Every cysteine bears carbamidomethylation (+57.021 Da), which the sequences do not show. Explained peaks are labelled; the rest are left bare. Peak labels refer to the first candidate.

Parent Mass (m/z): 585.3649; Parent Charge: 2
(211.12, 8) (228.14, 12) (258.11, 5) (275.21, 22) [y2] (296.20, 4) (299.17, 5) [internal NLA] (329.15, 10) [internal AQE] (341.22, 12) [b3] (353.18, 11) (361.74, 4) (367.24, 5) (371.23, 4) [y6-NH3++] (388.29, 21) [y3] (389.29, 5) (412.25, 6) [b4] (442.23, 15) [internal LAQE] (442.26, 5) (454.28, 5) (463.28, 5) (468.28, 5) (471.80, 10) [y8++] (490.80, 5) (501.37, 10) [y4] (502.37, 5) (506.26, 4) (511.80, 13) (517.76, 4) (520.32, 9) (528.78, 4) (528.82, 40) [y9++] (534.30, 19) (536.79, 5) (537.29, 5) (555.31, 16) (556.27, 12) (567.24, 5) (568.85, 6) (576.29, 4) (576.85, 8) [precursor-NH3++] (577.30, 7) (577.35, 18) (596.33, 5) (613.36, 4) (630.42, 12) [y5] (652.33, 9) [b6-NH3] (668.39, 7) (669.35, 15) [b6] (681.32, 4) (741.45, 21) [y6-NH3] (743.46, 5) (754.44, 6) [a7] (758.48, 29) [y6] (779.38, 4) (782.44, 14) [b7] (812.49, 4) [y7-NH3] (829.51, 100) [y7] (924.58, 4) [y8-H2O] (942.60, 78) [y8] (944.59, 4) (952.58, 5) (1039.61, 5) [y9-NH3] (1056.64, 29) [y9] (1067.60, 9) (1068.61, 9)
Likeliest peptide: INLAQEIIKK
Conf.: 99%
Other candidates: none found
Monoisotopic mass: 1168.7180 Da
Share of listed intensity explained: 65%
Precursor neutral mass: 1168.715 Da
Specificity: one end was not made by the enzyme
Residues the ladder does not order: none

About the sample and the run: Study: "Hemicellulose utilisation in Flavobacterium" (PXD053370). The sample analysed here came from Flavobacterium sp. F52. The digestion used trypsin. The mass spectrometer was Orbitrap Fusion.